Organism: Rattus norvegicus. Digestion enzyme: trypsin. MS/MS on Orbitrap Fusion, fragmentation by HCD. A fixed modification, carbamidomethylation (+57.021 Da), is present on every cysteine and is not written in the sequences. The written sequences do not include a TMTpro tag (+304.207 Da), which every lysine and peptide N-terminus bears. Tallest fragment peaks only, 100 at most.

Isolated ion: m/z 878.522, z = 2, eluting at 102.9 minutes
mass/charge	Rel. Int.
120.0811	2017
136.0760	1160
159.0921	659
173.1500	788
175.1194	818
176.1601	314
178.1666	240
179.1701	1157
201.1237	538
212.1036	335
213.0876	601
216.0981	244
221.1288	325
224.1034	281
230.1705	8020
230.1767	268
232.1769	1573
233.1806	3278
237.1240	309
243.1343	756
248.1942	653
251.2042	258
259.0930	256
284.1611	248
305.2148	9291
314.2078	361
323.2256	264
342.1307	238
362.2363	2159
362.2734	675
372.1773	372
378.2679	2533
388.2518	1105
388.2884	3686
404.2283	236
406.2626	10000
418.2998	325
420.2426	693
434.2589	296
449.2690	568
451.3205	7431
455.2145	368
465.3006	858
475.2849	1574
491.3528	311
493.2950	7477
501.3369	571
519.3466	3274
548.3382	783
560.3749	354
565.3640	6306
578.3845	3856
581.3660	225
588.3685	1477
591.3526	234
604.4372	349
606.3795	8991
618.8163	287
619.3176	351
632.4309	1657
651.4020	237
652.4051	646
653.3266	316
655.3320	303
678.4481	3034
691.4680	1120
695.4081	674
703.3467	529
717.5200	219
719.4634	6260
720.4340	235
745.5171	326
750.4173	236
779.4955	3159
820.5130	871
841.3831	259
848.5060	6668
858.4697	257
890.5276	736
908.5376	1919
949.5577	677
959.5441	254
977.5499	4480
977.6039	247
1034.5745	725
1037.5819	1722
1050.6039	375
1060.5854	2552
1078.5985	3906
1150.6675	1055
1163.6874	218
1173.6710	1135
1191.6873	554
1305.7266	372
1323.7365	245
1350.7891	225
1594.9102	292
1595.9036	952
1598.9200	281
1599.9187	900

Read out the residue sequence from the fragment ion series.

Taking the precursor at m/z 878.522 with its charge of 2+, we get a neutral mass of 1755.029 Da.

y ions, from the C-terminus, starting at water plus a proton (19.018):
y1 451.3205: +432.3027 = K(+304.21)
y2 565.3640: +114.0435 = N
y3 678.4481: +113.0841 = L/I
y5 908.5376: +230.0895 = a mass that would fit E + T, or M + V
What remains between the final y ion and the whole peptide (MH+)? 847.50 = a gap, not read here

b-ion ladder, read starting at the N-terminus, from a single proton (1.007):
b1 418.2998: +417.2925 = L/I with the terminal +304.21
b 848.5060: +430.2062 = a gap, not read here
b 949.5577: +101.0517 = T
b 1078.5985: +129.0408 = E
b 1191.6873: +113.0888 = L/I
b 1305.7266: +114.0393 = N
What remains between the final b ion and the whole peptide (MH+, less water)? 432.30 = K(+304.21)

Result: L<gap 430.2062>TELNK, incomplete where a mass is shown. L = Leu or Ile.

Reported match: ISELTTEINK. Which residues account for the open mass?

SELT accounts for the 430.2062 gap (calc. 430.206).
The peptide's calculated mass is 1755.028 Da.

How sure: good, 95%
Annotation:
  305.2148 cleaved tag
  418.2998 b1
  451.3205 y1
  548.3382 y2-NH3
  565.3640 y2
  606.3795 a3
  678.4481 y3
  820.5130 a5
  848.5060 b5
  890.5276 y5-H2O
  908.5376 y5
  949.5577 b6
  1050.6039 a7
  1060.5854 b7-H2O
  1078.5985 b7
  1163.6874 a8
  1173.6710 b8-H2O
  1191.6873 b8
  1305.7266 b9